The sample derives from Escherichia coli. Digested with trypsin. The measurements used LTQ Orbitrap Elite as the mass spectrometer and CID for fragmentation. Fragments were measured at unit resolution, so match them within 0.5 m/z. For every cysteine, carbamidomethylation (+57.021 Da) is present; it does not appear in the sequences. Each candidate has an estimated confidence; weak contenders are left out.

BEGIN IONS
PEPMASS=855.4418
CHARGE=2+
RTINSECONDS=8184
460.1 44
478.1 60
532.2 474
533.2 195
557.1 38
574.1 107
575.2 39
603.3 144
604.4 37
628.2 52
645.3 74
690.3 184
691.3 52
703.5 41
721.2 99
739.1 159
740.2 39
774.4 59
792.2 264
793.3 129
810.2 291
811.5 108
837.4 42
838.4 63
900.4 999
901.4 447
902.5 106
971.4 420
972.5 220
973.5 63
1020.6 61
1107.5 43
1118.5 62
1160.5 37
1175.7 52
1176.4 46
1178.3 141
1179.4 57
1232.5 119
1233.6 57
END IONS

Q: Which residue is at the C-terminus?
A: Residue: arginine (R).

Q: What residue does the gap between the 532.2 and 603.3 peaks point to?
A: The gap equals 71.1 and corresponds to alanine (A), which has a residue mass of 71.0.

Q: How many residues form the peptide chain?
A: 17 residues in total.

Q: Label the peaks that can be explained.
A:
- 532.2: y4
- 603.3: y5 +A
- 690.3: y6 +S
- 900.4: y8 +PL
- 971.4: y9 +A
- 1118.5: y10 +F
- 1175.7: y11 +G
- 1232.5: y12 +G
- 478.1: b5
- 739.1: b8 +GGF
- 810.2: b9 +A
- 1107.5: b12 +PLS
- 1178.3: b13 +A
- 460.1: b5-H2O
- 574.1: b7-H2O
- 721.2: b8-H2O
- 792.2: b9-H2O
- 1160.5: b13-H2O
- 533.2: y4 isotope
- 575.2: b7-H2O isotope
- 604.4: y5 isotope
- 691.3: y6 isotope
- 740.2: b8 isotope
- 793.3: b9-H2O isotope
- 901.4: y8 isotope
- 972.5: y9 isotope
- 1179.4: b13 isotope
- 1233.6: y12 isotope

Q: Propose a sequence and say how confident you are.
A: FSAGDGGFAPLSAPLFR
Confidence in the match: secure
Other possibilities: none close

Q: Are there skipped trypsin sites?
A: It has none.

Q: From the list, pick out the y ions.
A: y4, y5, y6, y8, y9, y10, y11 and y12.

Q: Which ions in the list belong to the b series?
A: b5, b8, b9, b12 and b13.

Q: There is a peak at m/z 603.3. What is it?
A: It is y5 at m/z 603.3: the last 5 residues (APLFR), charge 1+.